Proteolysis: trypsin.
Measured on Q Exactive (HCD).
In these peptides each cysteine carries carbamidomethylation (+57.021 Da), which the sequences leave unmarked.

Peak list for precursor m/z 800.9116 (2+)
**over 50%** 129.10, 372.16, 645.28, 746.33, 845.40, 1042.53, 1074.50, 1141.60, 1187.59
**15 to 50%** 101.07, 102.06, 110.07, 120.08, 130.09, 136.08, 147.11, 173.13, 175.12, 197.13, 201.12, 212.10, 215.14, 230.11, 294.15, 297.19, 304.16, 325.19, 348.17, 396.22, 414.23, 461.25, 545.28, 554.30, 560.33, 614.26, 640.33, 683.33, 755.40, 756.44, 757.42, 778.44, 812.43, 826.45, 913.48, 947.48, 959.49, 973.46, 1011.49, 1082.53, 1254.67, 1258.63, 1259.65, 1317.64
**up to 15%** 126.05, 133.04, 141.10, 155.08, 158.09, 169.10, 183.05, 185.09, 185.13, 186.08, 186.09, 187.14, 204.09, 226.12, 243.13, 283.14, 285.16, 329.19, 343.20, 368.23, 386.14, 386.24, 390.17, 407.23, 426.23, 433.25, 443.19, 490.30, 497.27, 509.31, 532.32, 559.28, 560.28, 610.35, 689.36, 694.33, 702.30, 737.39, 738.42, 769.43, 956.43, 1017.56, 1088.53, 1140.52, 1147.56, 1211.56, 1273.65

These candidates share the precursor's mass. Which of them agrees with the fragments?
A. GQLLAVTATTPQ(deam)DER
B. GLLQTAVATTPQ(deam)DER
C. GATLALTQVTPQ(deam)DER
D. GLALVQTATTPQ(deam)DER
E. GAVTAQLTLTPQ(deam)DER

Selected: C, GATLALTQVTPQ(deam)DER.

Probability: 0.95
Assignments:
* 101.07 = a2
* 102.06 = imm(E)
* 158.09 = y1-NH3
* 175.12 = y1
* 212.10 = b3-H2O
* 230.11 = b3
* 304.16 = y2
* 325.19 = b4-H2O
* 343.20 = b4
* 386.24 = a5
* 396.22 = b5-H2O
* 414.23 = b5
* 426.23 = internal QVTP
* 509.31 = b6-H2O
* 610.35 = b7-H2O
* 645.28 = y5
* 738.42 = b8-H2O
* 746.33 = y6
* 845.40 = y7
* 956.43 = y8-NH3
* 973.46 = y8
* 1074.50 = y9
* 1187.59 = y10
* 1258.63 = y11